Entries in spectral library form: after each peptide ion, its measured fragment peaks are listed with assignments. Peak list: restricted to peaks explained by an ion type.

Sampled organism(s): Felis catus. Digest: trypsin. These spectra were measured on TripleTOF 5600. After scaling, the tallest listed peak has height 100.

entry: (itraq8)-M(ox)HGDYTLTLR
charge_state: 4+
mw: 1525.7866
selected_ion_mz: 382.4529
peaks:
  - [110.07, 65, "immonium H"]
  - [136.08, 78, "immonium Y"]
  - [158.09, 28, "y1-NH3"]
  - [175.12, 100, "y1"]
  - [271.18, 24, "y2-NH3"]
  - [288.20, 47, "y2"]
  - [389.25, 79, "y3"]
  - [452.26, 48, "b1"]
  - [502.33, 41, "y4"]
  - [561.31, 24, "a2"]
  - [589.31, 27, "b2"]
Estimated confidence: 0.99

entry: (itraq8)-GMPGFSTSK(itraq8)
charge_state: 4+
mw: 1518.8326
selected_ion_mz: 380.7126
peaks:
  - [104.05, 7, "immonium M"]
  - [171.08, 5, "internal-ST-H2O"]
  - [189.09, 4, "internal-ST"]
  - [305.21, 13, "intact tag"]
  - [362.23, 100, "b1"]
  - [451.32, 26, "y1"]
  - [465.28, 11, "a2"]
  - [493.27, 30, "b2"]
  - [538.34, 13, "y2"]
  - [647.35, 14, "b4"]
Estimated confidence: 0.99

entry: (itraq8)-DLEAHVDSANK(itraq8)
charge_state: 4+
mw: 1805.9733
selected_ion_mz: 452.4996
peaks:
  - [110.07, 85, "immonium H"]
  - [181.11, 8, "internal-AH-CO"]
  - [209.10, 12, "internal-AH"]
  - [237.13, 7, "internal-HV"]
  - [420.24, 52, "b1"]
  - [533.32, 17, "b2"]
  - [634.37, 9, "a3"]
  - [662.36, 61, "b3"]
  - [705.40, 14, "a4"]
  - [733.40, 100, "b4"]
  - [870.46, 36, "b5"]
  - [969.53, 10, "b6"]
  - [1084.57, 25, "b7"]
  - [1153.58, 16, "b8-H2O"]
  - [1171.57, 9, "b8"]
Estimated confidence: 0.99

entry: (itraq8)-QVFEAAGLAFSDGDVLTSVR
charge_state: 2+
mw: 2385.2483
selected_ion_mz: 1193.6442
peaks:
  - [175.12, 31, "y1"]
  - [305.21, 29, "intact tag"]
  - [361.22, 16, "y3"]
  - [405.27, 26, "a1"]
  - [433.26, 100, "b1"]
  - [532.33, 68, "b2"]
  - [674.42, 76, "y6"]
  - [679.40, 68, "b3"]
  - [808.45, 89, "b4"]
  - [846.47, 24, "y8"]
  - [950.53, 44, "b6"]
  - [1048.52, 19, "y10"]
Estimated confidence: 0.99